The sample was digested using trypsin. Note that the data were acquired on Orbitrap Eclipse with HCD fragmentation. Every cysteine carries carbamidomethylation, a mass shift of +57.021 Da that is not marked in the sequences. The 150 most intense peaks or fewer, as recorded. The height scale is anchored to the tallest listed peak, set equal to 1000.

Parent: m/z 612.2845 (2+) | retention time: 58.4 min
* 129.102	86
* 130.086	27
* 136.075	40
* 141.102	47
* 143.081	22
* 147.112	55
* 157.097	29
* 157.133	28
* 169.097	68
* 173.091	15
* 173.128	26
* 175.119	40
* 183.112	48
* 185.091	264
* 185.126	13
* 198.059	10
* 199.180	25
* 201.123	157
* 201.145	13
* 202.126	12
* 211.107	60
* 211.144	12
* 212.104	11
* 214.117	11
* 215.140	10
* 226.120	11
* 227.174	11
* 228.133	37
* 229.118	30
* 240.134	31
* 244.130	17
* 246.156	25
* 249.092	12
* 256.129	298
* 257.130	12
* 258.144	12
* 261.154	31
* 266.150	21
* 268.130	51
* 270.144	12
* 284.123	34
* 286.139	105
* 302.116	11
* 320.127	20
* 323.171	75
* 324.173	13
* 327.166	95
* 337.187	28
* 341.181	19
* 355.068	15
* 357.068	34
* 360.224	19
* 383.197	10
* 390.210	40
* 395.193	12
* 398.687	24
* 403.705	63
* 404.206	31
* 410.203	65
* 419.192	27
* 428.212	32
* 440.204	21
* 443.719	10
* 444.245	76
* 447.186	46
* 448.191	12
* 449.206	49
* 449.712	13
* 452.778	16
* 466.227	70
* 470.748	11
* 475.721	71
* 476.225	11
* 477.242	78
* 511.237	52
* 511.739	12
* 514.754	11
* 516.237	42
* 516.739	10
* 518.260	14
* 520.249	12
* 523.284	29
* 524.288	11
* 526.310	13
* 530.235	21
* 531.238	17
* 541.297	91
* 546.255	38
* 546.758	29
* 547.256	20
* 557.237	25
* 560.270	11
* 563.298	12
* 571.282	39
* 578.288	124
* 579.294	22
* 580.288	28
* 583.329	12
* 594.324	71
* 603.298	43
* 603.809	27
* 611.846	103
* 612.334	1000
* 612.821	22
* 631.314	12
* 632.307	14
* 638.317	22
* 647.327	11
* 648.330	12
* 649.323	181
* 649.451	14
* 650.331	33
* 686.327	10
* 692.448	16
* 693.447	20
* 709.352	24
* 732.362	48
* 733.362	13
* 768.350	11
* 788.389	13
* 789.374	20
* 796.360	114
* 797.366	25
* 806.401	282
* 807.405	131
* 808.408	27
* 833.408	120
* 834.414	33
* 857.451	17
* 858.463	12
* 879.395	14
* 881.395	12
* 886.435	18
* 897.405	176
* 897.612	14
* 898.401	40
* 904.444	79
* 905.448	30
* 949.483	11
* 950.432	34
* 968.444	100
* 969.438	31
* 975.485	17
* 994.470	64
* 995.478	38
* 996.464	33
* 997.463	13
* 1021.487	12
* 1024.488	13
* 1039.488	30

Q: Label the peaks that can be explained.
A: 143.08 = internal-AA, 157.10 = a2, 173.09 = internal-AT, 175.12 = y1, 185.09 = b2, 214.12 = internal-AAA, 226.12 = internal-AAT-H2O, 228.13 = a3, 244.13 = internal-AAT, 246.16 = y2, 249.09 = internal-TM(+15.99), 256.13 = b3, 257.13 = b3 isotope, 302.12 = internal-ATM(+15.99)-H2O, 320.13 = internal-ATM(+15.99), 327.17 = b4, 390.21 = y4, 398.69 = y8++, 410.20 = b5-H2O, 428.21 = b5, 440.20 = y9-H2O++, 449.21 = y9++, 475.72 = y10-H2O++, 476.23 = y10-H2O++ isotope, 477.24 = y5, 511.24 = y11-H2O++, 511.74 = y11-H2O++ isotope, 520.25 = y11++, 557.24 = b6-H2O, 560.27 = y6-H2O, 578.29 = y6, 579.29 = y6 isotope, 580.29 = parent-CH4SO++, 631.31 = y7-H2O, 632.31 = y7-NH3, 649.32 = y7, 650.33 = y7 isotope, 732.36 = y8-CH4SO, 733.36 = y8-CH4SO isotope, 796.36 = y8, 797.37 = y8 isotope, 833.41 = y9-CH4SO, 834.41 = y9-CH4SO isotope, 879.40 = y9-H2O, 897.41 = y9, 898.40 = y9 isotope, 904.44 = y10-CH4SO, 905.45 = y10-CH4SO isotope, 950.43 = y10-H2O, 968.44 = y10, 975.49 = y11-CH4SO, 1039.49 = y11

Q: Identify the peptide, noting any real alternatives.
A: (+42.01)-AAAATM(+15.99)ATSGSAR
Est. probability: 99%
Likely co-fragmented peptide: EVGMPADYVNK, 2+, precursor 611.79. Ions: 147.11 = y1, 229.12 = b2, 261.15 = y2, 286.14 = b3, 360.22 = y3, 523.28 = y4, 638.32 = y5, 709.35 = y6, 806.40 = y7, 994.47 = y9